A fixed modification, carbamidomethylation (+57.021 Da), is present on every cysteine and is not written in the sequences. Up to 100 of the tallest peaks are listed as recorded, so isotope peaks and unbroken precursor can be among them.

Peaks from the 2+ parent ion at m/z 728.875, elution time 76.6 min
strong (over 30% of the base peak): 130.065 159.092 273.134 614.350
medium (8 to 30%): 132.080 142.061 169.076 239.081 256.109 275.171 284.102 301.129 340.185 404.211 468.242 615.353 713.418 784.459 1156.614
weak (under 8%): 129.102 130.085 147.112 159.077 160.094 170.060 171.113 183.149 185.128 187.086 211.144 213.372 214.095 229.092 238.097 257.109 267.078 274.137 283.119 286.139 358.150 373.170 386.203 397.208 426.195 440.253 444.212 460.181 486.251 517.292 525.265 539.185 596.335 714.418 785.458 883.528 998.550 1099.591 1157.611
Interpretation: NWGTDVAVPLEGAK
Estimated confidence: 98%
Elemental formula: C65H101N17O21
Calculated monoisotopic mass: 1455.7358 Da
Bond coverage: 11 of 13
Measured neutral mass: 1455.735 Da
What each peak is:
147.112	y1 +K
275.171	y3 +GA
404.211	y4 +E
517.292	y5 +L
614.350	y6 +P
713.418	y7 +V
784.459	y8 +A
883.528	y9 +V
998.550	y10 +D
1099.591	y11 +T
1156.614	y12 +G
301.129	b2 +NW
358.150	b3 +G
129.102	y1-H2O
130.085	y1-NH3
386.203	y4-H2O
596.335	y6-H2O
283.119	b2-H2O
284.102	b2-NH3
273.134	a2
159.077	internal GT
171.113	internal VA
183.149	internal PL-CO
211.144	internal PL
286.139	internal DVA
340.185	internal PLE
373.170	internal GTDV
397.208	internal PLEG
460.181	internal WGTD
468.242	internal PLEGA
159.092	imm. W
160.094	imm. W M+1
274.137	a2 M+1
615.353	y6 M+1
714.418	y7 M+1
785.458	y8 M+1
1157.611	y12 M+1

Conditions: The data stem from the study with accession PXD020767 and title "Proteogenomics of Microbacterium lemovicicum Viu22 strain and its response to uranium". The sample under study is from Microbacterium sp. LEw-1055. The sample: strain: Viu22. The proteins were cleaved with trypsin. Instrument used: Q Exactive HF.